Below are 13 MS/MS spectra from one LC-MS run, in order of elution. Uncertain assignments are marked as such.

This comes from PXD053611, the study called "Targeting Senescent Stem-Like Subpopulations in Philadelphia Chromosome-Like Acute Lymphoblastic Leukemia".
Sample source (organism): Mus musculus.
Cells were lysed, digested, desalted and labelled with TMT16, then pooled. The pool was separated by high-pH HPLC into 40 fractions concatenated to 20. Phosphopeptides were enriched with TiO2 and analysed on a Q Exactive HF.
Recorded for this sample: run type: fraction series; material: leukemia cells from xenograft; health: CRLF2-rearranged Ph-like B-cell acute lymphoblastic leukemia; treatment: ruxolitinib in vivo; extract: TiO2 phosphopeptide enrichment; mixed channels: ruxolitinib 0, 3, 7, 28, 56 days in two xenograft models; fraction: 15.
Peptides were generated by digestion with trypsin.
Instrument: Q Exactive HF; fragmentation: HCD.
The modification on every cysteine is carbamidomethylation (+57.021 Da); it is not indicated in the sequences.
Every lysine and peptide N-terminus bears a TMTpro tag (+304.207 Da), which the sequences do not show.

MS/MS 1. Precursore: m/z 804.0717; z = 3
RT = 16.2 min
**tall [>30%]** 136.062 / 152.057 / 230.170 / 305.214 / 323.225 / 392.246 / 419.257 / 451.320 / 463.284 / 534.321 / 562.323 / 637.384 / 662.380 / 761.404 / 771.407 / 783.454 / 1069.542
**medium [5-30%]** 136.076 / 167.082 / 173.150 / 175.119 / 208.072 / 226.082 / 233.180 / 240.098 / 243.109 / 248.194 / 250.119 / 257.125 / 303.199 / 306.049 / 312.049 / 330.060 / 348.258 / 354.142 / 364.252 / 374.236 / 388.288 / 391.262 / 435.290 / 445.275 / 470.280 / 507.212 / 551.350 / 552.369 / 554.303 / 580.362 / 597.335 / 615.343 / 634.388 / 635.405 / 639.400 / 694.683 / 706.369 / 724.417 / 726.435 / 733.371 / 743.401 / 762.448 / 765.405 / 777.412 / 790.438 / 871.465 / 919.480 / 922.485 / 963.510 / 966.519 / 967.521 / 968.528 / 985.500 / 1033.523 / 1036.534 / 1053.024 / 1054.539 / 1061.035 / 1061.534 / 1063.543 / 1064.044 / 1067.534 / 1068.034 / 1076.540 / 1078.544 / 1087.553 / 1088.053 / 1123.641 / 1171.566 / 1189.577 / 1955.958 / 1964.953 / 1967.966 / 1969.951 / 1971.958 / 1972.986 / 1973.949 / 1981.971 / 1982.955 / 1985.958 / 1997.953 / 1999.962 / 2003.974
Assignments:
451.320  y_1 +K
552.369  y_2 +T
639.400  y_3 +S
726.435  y_4 +S
783.454  y_5 +G
470.280  y_6^2 +R
1123.641  y_8 +PS
562.323  y_8^2
392.246  b_1 +S
463.284  b_2 +A
534.321  b_3 +A
662.380  b_4 +Q
790.438  b_5 +Q
919.480  b_6 +E
1033.523  b_7 +N
445.275  b_2-18
1189.577  b_9-98
364.252  a_1
435.290  a_2
634.388  a_4
762.448  a_5
771.407  parent-98^3
305.214  intact tag
Possible identities:
1) SAAQQENSS[Phospho]PSRGSSTK 0.85
2) SAAQQENS[Phospho]SPSRGSSTK 0.15
Too few site-determining ions to place the modification firmly.

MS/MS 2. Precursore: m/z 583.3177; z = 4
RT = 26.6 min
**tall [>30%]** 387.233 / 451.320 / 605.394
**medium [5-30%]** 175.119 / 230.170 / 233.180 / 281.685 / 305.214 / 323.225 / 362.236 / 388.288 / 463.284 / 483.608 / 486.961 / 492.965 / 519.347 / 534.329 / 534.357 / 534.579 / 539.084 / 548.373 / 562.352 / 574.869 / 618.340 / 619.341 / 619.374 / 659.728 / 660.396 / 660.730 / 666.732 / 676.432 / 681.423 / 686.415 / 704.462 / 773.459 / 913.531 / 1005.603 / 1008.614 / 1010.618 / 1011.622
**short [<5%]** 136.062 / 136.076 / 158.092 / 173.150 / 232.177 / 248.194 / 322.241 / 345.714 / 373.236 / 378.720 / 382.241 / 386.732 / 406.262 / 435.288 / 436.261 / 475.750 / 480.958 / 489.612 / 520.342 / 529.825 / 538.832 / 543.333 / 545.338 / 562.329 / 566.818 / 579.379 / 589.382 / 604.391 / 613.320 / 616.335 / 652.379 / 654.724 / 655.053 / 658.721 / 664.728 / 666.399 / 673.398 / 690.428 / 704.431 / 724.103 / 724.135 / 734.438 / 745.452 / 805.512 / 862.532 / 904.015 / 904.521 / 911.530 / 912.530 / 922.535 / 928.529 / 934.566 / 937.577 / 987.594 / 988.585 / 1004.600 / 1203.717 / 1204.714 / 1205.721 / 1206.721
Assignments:
451.320  y_1 +K
579.379  y_2 +Q
676.432  y_3 +P
406.262  b_1 +T
281.685  b_2^2 +R
690.428  b_3 +Q
345.714  b_3^2
745.452  y_4-98
589.382  y_5-98^2
681.423  y_7-98^2
545.338  b_2-17
673.398  b_3-17
773.459  b_4-98
387.233  b_4-98^2
305.214  intact tag
Possible identities:
1) TRQT[Phospho]PSKS[Phospho]PQK 0.95

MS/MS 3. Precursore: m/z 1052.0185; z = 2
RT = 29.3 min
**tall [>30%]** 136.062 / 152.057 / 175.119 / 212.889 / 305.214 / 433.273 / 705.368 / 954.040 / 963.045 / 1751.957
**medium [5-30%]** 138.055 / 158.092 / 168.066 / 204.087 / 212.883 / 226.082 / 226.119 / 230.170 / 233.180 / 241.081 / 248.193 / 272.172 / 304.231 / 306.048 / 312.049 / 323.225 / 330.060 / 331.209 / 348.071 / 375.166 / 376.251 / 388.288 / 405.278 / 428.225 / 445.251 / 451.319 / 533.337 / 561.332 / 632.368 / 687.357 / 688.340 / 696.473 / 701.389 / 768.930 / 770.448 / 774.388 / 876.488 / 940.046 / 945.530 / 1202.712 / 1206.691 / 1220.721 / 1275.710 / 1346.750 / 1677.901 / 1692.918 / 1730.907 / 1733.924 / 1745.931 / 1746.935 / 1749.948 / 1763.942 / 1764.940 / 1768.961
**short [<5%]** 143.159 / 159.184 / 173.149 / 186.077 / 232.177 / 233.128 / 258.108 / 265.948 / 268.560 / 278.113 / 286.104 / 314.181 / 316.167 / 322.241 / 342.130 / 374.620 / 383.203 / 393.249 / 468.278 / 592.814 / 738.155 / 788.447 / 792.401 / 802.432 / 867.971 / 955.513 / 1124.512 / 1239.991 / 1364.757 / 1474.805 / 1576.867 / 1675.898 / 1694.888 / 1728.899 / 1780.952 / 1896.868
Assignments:
175.119  y_1 +R
331.209  y_3 +GV
445.251  y_4 +N
705.368  y_6 +PY
433.273  b_1 +Q
561.332  b_2 +Q
632.368  b_3 +A
158.092  y_1-17
314.181  y_3-17
428.225  y_4-17
688.340  y_6-17
774.388  y_7-98
1206.691  y_8-98
701.389  b_4-98
405.278  a_1
533.337  a_2
375.166  int PYN
305.214  intact tag
Possible identities:
1) QQAS[Phospho]KS[Phospho]PYNGVR 0.99

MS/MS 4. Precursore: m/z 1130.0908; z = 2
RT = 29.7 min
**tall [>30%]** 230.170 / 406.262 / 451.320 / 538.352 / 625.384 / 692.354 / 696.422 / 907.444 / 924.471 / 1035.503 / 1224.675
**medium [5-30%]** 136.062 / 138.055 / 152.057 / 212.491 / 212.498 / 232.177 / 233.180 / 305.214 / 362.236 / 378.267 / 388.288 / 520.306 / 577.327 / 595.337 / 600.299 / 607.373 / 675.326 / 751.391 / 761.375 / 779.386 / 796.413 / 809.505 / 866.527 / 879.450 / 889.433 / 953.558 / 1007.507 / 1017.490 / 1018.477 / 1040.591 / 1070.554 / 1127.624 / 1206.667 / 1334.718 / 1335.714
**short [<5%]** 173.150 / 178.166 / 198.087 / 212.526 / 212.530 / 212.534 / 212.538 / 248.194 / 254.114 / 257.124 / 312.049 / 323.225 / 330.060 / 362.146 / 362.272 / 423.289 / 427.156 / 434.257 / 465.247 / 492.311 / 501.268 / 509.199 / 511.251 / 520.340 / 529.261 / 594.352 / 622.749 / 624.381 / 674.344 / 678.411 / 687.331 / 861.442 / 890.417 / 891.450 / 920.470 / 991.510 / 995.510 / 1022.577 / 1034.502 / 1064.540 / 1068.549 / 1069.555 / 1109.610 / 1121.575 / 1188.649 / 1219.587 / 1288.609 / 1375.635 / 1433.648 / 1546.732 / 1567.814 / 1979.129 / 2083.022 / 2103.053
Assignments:
451.320  y_1 +K
538.352  y_2 +S
625.384  y_3 +S
1567.814  y_10
434.257  b_1 +E
692.354  b_3 +EE
779.386  b_4 +S
907.444  b_6 +AG
520.340  y_2-18
607.373  y_3-18
1334.718  y_7-18
1335.714  y_7-17
674.344  b_3-18
761.375  b_4-18
889.433  b_6-18
406.262  a_1
1121.575  parent-17^2
305.214  intact tag
Possible identities:
1) EEESAGGT[Phospho]KGSSK 0.70
2) EEESAGGTKGS[Phospho]SK 0.25
Too few site-determining ions to place the modification firmly.

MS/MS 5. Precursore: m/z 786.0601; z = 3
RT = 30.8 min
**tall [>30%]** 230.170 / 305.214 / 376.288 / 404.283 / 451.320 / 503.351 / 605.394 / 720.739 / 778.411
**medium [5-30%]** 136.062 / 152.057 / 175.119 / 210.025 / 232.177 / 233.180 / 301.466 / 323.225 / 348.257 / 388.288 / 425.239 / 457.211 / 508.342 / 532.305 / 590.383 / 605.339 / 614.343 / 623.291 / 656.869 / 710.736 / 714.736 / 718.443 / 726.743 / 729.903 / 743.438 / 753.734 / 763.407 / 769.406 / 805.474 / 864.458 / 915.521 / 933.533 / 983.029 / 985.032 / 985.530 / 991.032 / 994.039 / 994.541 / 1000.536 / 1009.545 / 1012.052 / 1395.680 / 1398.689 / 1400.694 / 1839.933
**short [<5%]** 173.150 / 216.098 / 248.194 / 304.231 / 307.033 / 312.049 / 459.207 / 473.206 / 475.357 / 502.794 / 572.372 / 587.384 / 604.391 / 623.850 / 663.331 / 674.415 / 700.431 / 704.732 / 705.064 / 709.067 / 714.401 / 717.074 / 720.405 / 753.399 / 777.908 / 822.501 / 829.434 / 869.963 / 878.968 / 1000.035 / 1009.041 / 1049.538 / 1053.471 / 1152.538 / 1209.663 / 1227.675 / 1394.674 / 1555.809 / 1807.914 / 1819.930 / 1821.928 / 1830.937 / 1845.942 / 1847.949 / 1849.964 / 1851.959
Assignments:
451.320  y_1 +K
508.342  y_2 +G
605.394  y_3 +P
404.283  b_1 +V
503.351  b_2 +V
590.383  b_3 +S
718.443  b_4 +Q
805.474  b_5 +S
933.533  b_6 +Q
587.384  y_3-18
674.415  y_4-98
502.794  y_7-98^2
663.331  y_10-98^2
572.372  b_3-18
700.431  b_4-18
915.521  b_6-18
656.869  b_10-98^2
376.288  a_1
475.357  a_2
753.399  parent-98^3
305.214  intact tag
753.734  parent-98^3 13C
Possible identities:
1) VVSQSQPGS[Phospho]RSSS[Phospho]PGK 0.85
2) VVSQSQPGS[Phospho]RSS[Phospho]SPGK 0.05
Too few site-determining ions to place the modification firmly.

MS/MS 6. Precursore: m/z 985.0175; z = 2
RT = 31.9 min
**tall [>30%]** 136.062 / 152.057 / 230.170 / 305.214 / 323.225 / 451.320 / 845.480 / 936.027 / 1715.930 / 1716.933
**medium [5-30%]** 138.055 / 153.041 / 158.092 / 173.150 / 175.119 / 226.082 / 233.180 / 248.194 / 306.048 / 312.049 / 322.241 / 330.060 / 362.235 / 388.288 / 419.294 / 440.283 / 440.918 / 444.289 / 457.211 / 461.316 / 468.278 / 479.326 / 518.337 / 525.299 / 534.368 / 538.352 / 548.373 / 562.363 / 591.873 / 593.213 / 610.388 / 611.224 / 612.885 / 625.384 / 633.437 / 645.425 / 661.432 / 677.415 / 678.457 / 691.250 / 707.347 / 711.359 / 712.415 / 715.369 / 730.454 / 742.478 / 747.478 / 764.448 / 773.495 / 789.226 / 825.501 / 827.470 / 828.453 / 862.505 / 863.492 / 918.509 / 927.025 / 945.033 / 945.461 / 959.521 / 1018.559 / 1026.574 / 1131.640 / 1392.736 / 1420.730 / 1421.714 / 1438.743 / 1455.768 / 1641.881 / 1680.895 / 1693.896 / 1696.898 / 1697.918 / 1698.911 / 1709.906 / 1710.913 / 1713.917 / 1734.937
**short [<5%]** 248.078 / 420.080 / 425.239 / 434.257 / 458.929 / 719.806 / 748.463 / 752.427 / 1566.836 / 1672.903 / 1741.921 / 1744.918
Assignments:
451.320  y_1 +K
538.352  y_2 +S
625.384  y_3 +S
712.415  y_4 +S
825.501  y_5 +L
1026.574  y_7 +NS
461.316  b_1 +R
562.363  b_2 +T
661.432  b_3 +V
730.454  b_4-98
845.480  b_5-98
959.521  b_6-98
1420.730  b_11-98
534.368  a_2
633.437  a_3
936.027  parent-98^2
305.214  intact tag
Possible identities:
1) RTVS[Phospho]DNSLSSSK 0.55
2) RTVSDNS[Phospho]LSSSK 0.45
Too few site-determining ions to place the modification firmly.

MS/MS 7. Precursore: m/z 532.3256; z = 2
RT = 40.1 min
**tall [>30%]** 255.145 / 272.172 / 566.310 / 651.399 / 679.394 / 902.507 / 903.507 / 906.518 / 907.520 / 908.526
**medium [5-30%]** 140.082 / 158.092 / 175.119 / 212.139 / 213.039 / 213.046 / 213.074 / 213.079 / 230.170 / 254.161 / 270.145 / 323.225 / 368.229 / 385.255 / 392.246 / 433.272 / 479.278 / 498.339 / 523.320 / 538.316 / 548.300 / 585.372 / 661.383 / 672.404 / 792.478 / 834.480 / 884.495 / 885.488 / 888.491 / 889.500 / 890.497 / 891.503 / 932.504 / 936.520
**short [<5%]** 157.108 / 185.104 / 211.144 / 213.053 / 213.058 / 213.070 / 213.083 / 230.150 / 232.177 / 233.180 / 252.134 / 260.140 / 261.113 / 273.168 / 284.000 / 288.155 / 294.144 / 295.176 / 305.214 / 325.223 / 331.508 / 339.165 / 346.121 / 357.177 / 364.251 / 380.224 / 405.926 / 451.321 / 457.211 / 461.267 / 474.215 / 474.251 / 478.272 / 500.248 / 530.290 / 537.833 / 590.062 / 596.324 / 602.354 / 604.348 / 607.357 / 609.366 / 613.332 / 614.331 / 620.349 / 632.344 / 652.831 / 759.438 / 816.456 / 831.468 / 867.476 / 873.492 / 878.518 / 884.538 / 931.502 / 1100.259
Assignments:
175.119  y_1 +R
272.172  y_2 +P
385.255  y_3 +L
498.339  y_4 +L
585.372  y_5 +S
672.404  y_6 +S
392.246  b_1 +S
479.278  b_2 +S
566.310  b_3 +S
679.394  b_4 +L
792.478  b_5 +L
157.108  y_1-18
158.092  y_1-17
254.161  y_2-18
255.145  y_2-17
368.229  y_3-17
461.267  b_2-18
548.300  b_3-18
661.383  b_4-18
364.251  a_1
538.316  a_3
651.399  a_4
523.320  parent-18^2
270.145  int SSL-18
288.155  int SSL
305.214  intact tag
Possible identities:
1) SSSLLPR 0.65
2) SSSLPLR 0.10
3) none of these 0.25
The peaks leave doubt about the order of one residue pair.

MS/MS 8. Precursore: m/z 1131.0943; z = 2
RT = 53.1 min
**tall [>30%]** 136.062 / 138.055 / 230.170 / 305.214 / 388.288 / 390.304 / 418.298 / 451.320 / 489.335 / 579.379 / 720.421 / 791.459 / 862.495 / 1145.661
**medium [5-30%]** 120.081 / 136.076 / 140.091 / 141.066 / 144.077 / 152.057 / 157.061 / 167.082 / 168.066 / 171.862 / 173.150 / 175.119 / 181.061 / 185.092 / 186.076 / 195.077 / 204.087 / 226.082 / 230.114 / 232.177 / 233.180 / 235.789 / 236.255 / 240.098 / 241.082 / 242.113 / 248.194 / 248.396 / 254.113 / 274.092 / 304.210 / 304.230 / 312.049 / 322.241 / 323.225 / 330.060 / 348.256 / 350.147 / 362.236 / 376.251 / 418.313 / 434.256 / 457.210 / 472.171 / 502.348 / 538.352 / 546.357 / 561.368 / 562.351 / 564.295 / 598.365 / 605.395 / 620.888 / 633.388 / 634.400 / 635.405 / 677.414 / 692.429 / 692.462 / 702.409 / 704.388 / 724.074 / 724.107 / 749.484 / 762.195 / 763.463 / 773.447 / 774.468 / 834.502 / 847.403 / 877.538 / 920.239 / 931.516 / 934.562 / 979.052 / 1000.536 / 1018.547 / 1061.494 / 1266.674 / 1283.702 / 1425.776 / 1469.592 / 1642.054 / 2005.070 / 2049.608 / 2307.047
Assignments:
451.320  y_1 +K
579.379  y_2 +Q
692.462  y_3 +L
749.484  y_4 +G
877.538  y_5 +Q
934.562  y_6 +G
1145.661  y_8 +PN
418.298  b_1 +L
489.335  b_2 +A
546.357  b_3 +G
633.388  b_4 +S
720.421  b_5 +S
791.459  b_6 +A
862.495  b_7 +A
561.368  y_2-18
562.351  y_2-17
702.409  b_5-18
773.447  b_6-18
931.516  b_8-18
1018.547  b_9-98
390.304  a_1
605.395  a_4
692.429  a_5
763.463  a_6
834.502  a_7
230.114  int SAA
305.214  intact tag
Possible identities:
1) LAGSSAASS[Phospho]PNGQGLQK 0.75
2) LAGSSAAS[Phospho]SPNGQGLQK 0.25
Too few site-determining ions to place the modification firmly.

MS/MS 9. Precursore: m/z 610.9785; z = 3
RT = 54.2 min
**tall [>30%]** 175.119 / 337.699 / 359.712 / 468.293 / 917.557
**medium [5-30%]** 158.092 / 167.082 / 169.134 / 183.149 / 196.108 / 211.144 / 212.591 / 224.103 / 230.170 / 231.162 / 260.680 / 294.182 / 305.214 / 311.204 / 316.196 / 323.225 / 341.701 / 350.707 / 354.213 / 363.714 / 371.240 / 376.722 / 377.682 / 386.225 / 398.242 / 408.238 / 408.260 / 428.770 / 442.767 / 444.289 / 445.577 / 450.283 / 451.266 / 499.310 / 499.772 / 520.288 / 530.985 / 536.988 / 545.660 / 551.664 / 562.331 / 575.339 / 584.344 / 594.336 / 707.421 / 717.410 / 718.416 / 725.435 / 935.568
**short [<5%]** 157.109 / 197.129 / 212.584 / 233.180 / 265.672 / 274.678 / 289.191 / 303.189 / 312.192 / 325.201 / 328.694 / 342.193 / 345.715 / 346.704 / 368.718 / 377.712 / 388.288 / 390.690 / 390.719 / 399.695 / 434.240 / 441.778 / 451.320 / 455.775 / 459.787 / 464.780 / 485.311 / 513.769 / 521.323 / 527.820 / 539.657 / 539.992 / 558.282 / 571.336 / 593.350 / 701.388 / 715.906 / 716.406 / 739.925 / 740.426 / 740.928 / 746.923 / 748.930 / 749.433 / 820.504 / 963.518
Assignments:
175.119  y_1 +R
371.240  y_3 +PV
468.293  y_4 +P
231.162  b_1^2 +R
274.678  b_2^2 +S
325.201  b_3^2 +T
513.769  b_6^2 +S[Phospho]PI
157.109  y_1-18
158.092  y_1-17
354.213  y_3-17
450.283  y_4-18
451.266  y_4-17
594.336  y_6-98
707.421  y_7-98
820.504  y_8-98
917.557  y_9-98
265.672  b_2-18^2
316.196  b_3-18^2
718.416  b_4-98
359.712  b_4-98^2
399.695  b_4-18^2
408.238  b_5-98^2
464.780  b_6-98^2
521.323  b_7-98^2
169.134  int PV-28
183.149  int PI-28
197.129  int PV
211.144  int PI
294.182  int PPV
305.214  intact tag
Possible identities:
1) RSTS[Phospho]PIIGS[Phospho]PPVR 0.70
2) RS[Phospho]TSPIIGS[Phospho]PPVR 0.15
3) RST[Phospho]SPIIGS[Phospho]PPVR 0.15
Too few site-determining ions to place the modification firmly.

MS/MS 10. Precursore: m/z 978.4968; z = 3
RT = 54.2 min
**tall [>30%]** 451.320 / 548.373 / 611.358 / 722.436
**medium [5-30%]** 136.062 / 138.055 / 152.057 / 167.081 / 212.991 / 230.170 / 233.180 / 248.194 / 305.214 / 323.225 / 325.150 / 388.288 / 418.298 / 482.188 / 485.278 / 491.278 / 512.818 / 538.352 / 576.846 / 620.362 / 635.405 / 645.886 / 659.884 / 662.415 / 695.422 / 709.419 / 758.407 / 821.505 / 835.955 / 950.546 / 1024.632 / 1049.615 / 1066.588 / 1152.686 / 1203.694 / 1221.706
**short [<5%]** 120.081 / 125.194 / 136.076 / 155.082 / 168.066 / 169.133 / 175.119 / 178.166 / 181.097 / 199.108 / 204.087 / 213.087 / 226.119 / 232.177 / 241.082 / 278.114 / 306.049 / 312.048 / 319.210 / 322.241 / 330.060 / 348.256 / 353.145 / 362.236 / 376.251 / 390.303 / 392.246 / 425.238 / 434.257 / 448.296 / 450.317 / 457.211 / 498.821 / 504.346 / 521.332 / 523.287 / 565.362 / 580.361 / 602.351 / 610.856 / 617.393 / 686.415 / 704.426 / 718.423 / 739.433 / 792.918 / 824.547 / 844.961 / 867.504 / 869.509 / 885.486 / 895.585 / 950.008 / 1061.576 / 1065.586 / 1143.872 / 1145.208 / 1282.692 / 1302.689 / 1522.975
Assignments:
451.320  y_1 +K
548.373  y_2 +P
635.405  y_3 +S
722.436  y_4 +S
821.505  y_5 +V
950.546  y_6 +E
1049.615  y_7 +V
392.246  b_1 +S
824.547  b_2 +K
895.585  b_3 +A
448.296  b_3^2
1024.632  b_4 +E
512.818  b_4^2
1152.686  b_5 +Q
576.846  b_5^2
758.407  b_8^2 +S[Phospho]PV
617.393  y_3-18
704.426  y_4-18
1221.706  b_6-98
611.358  b_6-98^2
659.884  b_7-98^2
709.419  b_8-98^2
792.918  b_9-98^2
504.346  int KA
305.214  intact tag
Possible identities:
1) SKAEQS[Phospho]PVS[Phospho]SDVEVSSPK 0.85
2) SKAEQS[Phospho]PVSS[Phospho]DVEVSSPK 0.15
Too few site-determining ions to place the modification firmly.

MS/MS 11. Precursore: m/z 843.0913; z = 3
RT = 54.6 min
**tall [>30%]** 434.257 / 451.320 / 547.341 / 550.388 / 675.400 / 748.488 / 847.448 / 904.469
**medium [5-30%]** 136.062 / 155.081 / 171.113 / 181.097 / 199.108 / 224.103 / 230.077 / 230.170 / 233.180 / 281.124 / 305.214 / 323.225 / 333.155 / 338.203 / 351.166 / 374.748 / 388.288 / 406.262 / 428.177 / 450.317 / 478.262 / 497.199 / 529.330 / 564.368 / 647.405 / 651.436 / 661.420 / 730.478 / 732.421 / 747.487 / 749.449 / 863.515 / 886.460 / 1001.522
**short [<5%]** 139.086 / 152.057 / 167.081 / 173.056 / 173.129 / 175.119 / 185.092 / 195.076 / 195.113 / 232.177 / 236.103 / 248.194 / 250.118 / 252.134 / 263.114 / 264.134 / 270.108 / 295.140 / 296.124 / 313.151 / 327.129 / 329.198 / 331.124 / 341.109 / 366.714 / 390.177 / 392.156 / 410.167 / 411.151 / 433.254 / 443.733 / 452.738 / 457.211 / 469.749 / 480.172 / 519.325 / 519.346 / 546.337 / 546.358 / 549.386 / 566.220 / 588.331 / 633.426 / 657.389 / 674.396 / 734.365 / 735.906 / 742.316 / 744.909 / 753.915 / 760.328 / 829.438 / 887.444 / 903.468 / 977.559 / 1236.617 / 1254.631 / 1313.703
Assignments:
451.320  y_1 +K
550.388  y_2 +V
651.436  y_3 +T
748.488  y_4 +P
374.748  y_4^2
863.515  y_5 +D
977.559  y_6 +N
588.331  y_8^2 +PT
434.257  b_1 +E
547.341  b_2 +L
675.400  b_3 +Q
732.421  b_4 +G
847.448  b_5 +D
904.469  b_6 +G
1001.522  b_7 +P
633.426  y_3-18
730.478  y_4-18
529.330  b_2-18
657.389  b_3-18
829.438  b_5-18
886.460  b_6-18
887.444  b_6-17
1254.631  b_10-98
406.262  a_1
519.346  a_2
647.405  a_3
155.081  int GP
167.081  int PS-18
171.113  int PT-28
173.056  int GD
181.097  int PT-18
185.092  int PS
195.113  int PP
199.108  int PT
230.077  int ND
252.134  int GPP
270.108  int DGP
295.140  int PTN-18
313.151  int PTN
327.129  int NDP
331.124  int TND
428.177  int PTND
305.214  intact tag
Possible identities:
1) ELQGDGPPSS[Phospho]PTNDPTVK 0.75
2) ELQGDGPPS[Phospho]SPTNDPTVK 0.20
Too few site-determining ions to place the modification firmly.

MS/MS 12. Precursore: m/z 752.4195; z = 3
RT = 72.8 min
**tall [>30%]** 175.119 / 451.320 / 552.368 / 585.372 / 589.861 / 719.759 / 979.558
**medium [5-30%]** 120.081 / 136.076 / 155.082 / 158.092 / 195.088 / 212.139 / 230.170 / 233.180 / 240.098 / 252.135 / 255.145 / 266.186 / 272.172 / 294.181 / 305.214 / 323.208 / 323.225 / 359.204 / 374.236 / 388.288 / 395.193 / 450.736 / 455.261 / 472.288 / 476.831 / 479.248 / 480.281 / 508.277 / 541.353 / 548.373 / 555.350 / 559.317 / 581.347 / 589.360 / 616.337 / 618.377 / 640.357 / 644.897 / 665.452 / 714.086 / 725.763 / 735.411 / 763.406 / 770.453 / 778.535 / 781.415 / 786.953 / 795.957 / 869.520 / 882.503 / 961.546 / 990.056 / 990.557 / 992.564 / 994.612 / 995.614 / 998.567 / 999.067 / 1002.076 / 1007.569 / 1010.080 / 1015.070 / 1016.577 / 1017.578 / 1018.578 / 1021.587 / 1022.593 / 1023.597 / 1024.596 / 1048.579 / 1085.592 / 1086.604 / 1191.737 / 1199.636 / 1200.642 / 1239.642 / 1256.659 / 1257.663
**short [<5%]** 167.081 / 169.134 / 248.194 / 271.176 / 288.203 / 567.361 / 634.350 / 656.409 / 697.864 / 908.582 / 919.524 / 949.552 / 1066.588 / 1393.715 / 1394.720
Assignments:
175.119  y_1 +R
288.203  y_2 +L
472.288  y_4 +PS
585.372  y_5 +L
882.503  y_8 +PAE
979.558  y_9 +P
555.350  b_4^2
158.092  y_1-17
271.176  y_2-17
455.261  y_4-17
567.361  y_5-18
961.546  y_9-18
1048.579  y_10-98
589.861  b_5-98^2
786.953  b_9-98^2
719.759  parent-98^3
395.193  int PPAE
508.277  int PPAEL
305.214  intact tag
Possible identities:
1) KRSES[Phospho]PPAELPSLR 0.99

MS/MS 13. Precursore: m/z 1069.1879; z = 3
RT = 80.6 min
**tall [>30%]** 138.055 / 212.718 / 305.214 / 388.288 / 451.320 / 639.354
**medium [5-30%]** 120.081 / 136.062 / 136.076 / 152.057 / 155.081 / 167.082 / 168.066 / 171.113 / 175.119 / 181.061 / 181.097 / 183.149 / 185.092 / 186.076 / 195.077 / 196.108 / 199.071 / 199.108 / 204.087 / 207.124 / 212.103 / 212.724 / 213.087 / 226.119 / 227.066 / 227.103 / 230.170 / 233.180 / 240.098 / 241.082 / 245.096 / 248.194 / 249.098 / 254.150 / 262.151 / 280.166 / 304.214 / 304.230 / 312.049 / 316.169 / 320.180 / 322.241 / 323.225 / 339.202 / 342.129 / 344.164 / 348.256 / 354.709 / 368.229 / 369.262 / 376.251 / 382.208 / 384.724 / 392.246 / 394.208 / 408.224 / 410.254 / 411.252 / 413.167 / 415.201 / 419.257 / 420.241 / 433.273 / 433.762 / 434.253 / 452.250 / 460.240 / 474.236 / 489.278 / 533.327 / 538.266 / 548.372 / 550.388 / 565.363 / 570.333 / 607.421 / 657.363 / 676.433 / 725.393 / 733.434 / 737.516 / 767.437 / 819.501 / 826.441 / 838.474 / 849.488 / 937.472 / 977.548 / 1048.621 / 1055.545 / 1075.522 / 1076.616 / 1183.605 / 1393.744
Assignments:
451.320  y_1 +K
565.363  y_2 +N
725.393  y_3 +C
826.441  y_4 +T
1055.545  y_6 +TQ
1183.605  y_8 +GA
1393.744  y_10 +PL
433.273  b_1 +Q
570.333  b_2 +H
474.236  b_5^2 +S[Phospho]PI
1075.522  b_6 +Q
538.266  b_6^2
937.472  y_5-17
639.354  b_3-98
320.180  b_3-98^2
849.488  b_5-98
977.548  b_6-98
489.278  b_6-98^2
1076.616  b_7-98
339.202  int PIQ
344.164  int VPM[Oxidation]
415.201  int PM[Oxidation]VA
305.214  intact tag
Possible identities:
1) QHS[Phospho]PIQVPM[Oxidation]VAGS[Phospho]PLGATQTCNK 0.99